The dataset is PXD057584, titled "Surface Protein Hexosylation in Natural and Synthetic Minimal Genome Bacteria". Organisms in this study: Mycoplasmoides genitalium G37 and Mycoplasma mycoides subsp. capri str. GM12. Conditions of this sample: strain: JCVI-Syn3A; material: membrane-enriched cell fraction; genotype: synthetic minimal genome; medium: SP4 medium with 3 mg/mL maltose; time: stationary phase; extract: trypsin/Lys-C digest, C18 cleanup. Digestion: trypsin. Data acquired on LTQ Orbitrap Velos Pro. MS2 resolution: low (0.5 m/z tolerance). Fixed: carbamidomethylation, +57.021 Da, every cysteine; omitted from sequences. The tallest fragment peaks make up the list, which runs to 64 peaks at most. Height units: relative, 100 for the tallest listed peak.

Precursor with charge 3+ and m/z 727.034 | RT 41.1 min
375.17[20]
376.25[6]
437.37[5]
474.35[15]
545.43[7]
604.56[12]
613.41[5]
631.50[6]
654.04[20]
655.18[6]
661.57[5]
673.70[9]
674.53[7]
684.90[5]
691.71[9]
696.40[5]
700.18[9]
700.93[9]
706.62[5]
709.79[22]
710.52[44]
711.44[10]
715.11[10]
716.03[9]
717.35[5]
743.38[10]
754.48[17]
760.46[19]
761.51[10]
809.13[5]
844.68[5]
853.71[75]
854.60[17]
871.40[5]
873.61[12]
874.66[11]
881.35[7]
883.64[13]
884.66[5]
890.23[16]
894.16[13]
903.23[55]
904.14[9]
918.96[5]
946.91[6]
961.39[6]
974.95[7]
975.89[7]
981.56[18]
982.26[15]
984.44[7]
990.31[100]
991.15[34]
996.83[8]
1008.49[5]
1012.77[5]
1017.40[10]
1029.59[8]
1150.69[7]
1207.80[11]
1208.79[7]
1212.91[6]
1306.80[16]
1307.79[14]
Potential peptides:
1. TVSLN[Deamidated]DAYDAVGVISQAVNNK | 85%
2. anything else | 15%
Modified residues: deamidation on N5; Elemental formula: C93H151N25O35; Calculated monoisotopic mass: 2178.0804 Da; From protein: Cell division protein FtsZ (ftsZ, A0AAE2EJT1); Residues: 265-285; Measured neutral mass: 2178.080 Da; Order taken from the database: T1-V2, N5-D6, A7-V11
Annotation: y3 +NNK 375.17 | y4 +V 474.35 | y5 +A 545.43 | y6 +Q 673.70 | y7 +S 760.46 | y8 +I 873.61 | y8++ 437.37 | y10 +GV 1029.59 | y17++ 890.23 | y18++ +L 946.91 | y19++ +S 990.31 | b6 631.50 | b11 1150.69 | b12 +G 1207.80 | b12++ 604.56 | b13 +V 1306.80 | b13++ 654.04 | b14++ +I 710.52 | b17++ +SQA 853.71 | b18++ +V 903.23 | b20++ +NN 1017.40 | y7-NH3 743.38 | b6-H2O 613.41 | b16-H2O++ 809.13 | b17-H2O++ 844.68 | b18-H2O++ 894.16 | y3 M+1 376.25 | y7 M+1 761.51 | b12 M+1 1208.79 | b13 M+1 1307.79